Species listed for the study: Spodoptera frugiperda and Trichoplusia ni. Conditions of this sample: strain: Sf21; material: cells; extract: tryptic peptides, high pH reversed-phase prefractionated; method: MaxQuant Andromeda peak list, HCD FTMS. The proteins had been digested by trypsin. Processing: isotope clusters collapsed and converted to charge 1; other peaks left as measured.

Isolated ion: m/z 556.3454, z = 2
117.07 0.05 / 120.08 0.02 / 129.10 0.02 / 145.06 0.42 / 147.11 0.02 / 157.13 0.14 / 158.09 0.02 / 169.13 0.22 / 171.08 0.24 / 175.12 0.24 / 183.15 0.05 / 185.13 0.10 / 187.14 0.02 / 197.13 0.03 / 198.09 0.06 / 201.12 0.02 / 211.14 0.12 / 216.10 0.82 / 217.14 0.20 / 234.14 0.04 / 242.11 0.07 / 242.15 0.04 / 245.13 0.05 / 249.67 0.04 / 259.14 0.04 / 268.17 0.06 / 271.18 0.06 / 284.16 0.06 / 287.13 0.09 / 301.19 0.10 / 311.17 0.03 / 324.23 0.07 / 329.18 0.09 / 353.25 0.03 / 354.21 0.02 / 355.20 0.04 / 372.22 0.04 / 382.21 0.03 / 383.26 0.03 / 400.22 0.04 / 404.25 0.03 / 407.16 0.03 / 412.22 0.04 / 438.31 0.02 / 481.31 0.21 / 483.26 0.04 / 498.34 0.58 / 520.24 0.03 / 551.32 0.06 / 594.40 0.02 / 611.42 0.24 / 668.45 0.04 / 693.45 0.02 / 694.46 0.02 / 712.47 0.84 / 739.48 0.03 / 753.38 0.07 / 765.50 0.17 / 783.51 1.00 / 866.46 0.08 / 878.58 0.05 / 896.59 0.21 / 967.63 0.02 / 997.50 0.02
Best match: SGALATLPLIR, probability 99%
Mods: none
Chemical formula: C50H90N14O14
Calculated monoisotopic mass: 1110.6761 Da
Mass error: +0.1 ppm
Explained intensity: 76%
Measured neutral mass: 1110.676 Da
Order not shown by the fragments: S1-G2, P8-I10
Marked peaks: 117.07 -> a2, 145.06 -> b2, 157.13 -> internal AL-CO, 158.09 -> y1-NH3, 175.12 -> y1, 183.15 -> internal LP-CO, 185.13 -> internal AL, 198.09 -> b3-H2O, 211.14 -> internal LP, 216.10 -> b3, 242.15 -> internal GAL, 271.18 -> y2-NH3, 301.19 -> a4, 311.17 -> b4-H2O, 324.23 -> internal LPL, 329.18 -> b4, 372.22 -> a5, 382.21 -> b5-H2O, 400.22 -> b5, 481.31 -> y4-NH3, 483.26 -> b6-H2O, 498.34 -> y4, 594.40 -> y5-NH3, 611.42 -> y5, 694.46 -> y6-H2O, 712.47 -> y6, 765.50 -> y7-H2O, 783.51 -> y7, 878.58 -> y8-H2O, 896.59 -> y8, 967.63 -> y9